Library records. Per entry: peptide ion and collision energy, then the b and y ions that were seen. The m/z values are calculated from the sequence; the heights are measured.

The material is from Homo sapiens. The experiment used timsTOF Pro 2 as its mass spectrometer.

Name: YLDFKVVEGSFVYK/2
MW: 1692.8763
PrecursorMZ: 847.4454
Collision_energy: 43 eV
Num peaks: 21
310.176 999 y2
392.182 695 b3
409.245 590 y3
539.250 714 b4
556.313 552 y4
643.345 561 y5
667.345 742 b5
700.366 989 y6
766.413 752 b6
829.409 666 y7
865.482 219 b7
928.477 561 y8
994.524 666 b8
1027.546 704 y9
1051.546 323 b9
1138.578 428 b10
1155.641 285 y10
1285.646 371 b11
1302.709 466 y11
1384.715 295 b12
1417.736 333 y12

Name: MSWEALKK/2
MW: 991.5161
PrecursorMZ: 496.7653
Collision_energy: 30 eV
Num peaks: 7
388.292 696 y3
405.159 818 b3
459.329 737 y4
588.372 636 y5
605.239 515 b5
774.451 515 y6
861.483 999 y7

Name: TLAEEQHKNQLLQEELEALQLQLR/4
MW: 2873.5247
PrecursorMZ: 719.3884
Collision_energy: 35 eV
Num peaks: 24
416.262 346 y3
529.346 999 y4
542.330 346 y9²⁺
544.261 188 b5
590.291 307 b10²⁺
657.404 918 y5
703.375 393 b12²⁺
767.405 213 b13²⁺
770.488 594 y6
809.379 137 b7
831.926 248 b14²⁺
841.525 337 y7
896.447 389 b15²⁺
952.989 393 b16²⁺
970.568 354 y8
1017.511 350 b17²⁺
1053.029 572 b18²⁺
1083.652 154 y9
1102.113 90 y18²⁺
1109.571 337 b19²⁺
1173.600 226 b20²⁺
1179.575 201 b10
1212.695 248 y10
1405.743 94 b12

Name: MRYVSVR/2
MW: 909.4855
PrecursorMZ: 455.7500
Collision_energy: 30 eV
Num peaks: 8
274.187 706 y2
361.219 698 y3
460.288 999 y4
550.281 413 b4
623.351 655 y5
637.313 155 b5
736.381 439 b6
779.452 439 y6

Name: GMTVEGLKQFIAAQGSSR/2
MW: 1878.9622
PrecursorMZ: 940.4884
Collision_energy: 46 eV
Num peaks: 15
518.228 146 b5
605.300 879 y6
676.337 506 y7
688.333 799 b7
789.421 586 y8
816.428 746 b8
936.490 333 y9
944.487 999 b9
1064.548 586 y10
1091.555 559 b10
1192.643 559 y11
1204.639 653 b11
1275.677 733 b12
1305.727 506 y12
1491.791 373 y14

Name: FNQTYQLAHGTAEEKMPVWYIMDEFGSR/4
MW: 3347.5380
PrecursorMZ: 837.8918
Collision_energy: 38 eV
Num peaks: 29
262.119 749 b2
319.172 533 y3
390.177 385 b3
421.179 547 y7²⁺
466.241 412 y4
477.721 992 y8²⁺
559.253 358 y9²⁺
595.283 790 y5
710.310 648 y6
731.341 351 b13²⁺
841.351 797 y7
925.431 709 b16²⁺
944.442 378 y15²⁺
954.435 999 y8
1008.963 540 y16²⁺
1023.491 472 b18²⁺
1044.482 736 y17²⁺
1103.527 621 b9
1116.531 371 b19²⁺
1117.498 250 y9
1123.516 398 y19²⁺
1192.046 135 y20²⁺
1227.564 162 y21²⁺
1254.604 770 b21²⁺
1303.578 162 y10
1377.638 358 b23²⁺
1402.646 506 y11
1461.676 203 b13
1499.699 405 y12

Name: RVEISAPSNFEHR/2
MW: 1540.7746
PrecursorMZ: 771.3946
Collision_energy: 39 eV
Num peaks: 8
312.178 999 y2
385.219 759 b3
441.220 719 y3
498.303 553 b4
656.373 339 b6
886.417 512 y7
954.500 479 b9
1230.611 479 b11

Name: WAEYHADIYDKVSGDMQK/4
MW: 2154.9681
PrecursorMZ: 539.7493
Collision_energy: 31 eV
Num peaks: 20
406.212 345 y3
575.254 169 b9²⁺
578.260 802 y5
632.767 774 b10²⁺
642.319 443 y11²⁺
665.292 999 y6
687.289 204 b5
696.815 612 b11²⁺
699.832 408 y12²⁺
735.351 302 y13²⁺
746.349 373 b12²⁺
764.361 591 y7
789.865 626 b13²⁺
803.880 542 y14²⁺
873.353 359 b7
875.889 464 b15²⁺
885.412 788 y15²⁺
892.456 211 y8
986.437 471 b8
1007.483 373 y9

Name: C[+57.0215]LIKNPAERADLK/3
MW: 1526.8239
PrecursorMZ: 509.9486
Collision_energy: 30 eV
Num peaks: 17
260.197 253 y2
274.122 264 b2
387.206 160 b3
450.251 465 y8²⁺
507.272 208 y9²⁺
541.792 270 b9²⁺
571.320 146 y10²⁺
602.362 163 y5
627.862 243 y11²⁺
629.344 215 b5
634.824 999 b11²⁺
684.404 330 y12²⁺
691.366 420 b12²⁺
731.405 128 y6
802.442 309 y7
899.495 278 y8
1013.537 416 y9